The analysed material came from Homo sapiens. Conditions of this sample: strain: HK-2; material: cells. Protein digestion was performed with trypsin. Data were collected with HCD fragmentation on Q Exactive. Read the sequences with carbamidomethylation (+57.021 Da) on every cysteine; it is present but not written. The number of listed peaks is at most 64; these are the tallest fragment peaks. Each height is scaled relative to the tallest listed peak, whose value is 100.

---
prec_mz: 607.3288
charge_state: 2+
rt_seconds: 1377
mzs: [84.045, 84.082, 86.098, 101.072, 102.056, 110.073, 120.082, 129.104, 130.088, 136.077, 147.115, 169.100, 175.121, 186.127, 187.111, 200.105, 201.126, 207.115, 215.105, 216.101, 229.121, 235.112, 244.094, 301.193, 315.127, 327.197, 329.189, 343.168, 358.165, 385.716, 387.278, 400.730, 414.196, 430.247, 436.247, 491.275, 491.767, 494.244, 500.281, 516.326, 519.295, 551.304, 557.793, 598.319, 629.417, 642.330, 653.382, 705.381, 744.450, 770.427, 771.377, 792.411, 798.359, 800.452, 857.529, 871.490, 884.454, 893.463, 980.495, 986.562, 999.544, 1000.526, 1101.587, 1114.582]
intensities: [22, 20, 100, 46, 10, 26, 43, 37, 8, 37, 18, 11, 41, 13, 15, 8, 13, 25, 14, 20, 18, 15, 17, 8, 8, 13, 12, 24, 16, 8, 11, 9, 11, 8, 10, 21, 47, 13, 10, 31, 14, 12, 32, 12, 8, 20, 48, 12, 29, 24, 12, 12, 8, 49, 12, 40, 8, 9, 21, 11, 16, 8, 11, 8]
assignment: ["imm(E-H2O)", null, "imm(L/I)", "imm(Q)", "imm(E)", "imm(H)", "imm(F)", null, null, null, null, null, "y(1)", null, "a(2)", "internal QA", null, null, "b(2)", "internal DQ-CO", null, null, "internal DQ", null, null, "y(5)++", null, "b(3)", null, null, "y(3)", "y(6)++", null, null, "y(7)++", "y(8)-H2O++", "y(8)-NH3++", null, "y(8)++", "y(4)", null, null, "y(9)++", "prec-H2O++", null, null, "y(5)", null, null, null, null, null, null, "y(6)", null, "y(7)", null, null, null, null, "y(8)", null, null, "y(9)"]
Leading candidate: VDQAFHELVR
Estimated confidence: 99%
Modifications: none
Elemental formula: C54H84N16O16
Source protein: Ras-related protein R-Ras2 (RRAS2, P62070)
Position in protein: 164-173
Protein's organism: Homo sapiens
Neutral mass: 1212.643 Da
Peptide ends: one end was not made by the enzyme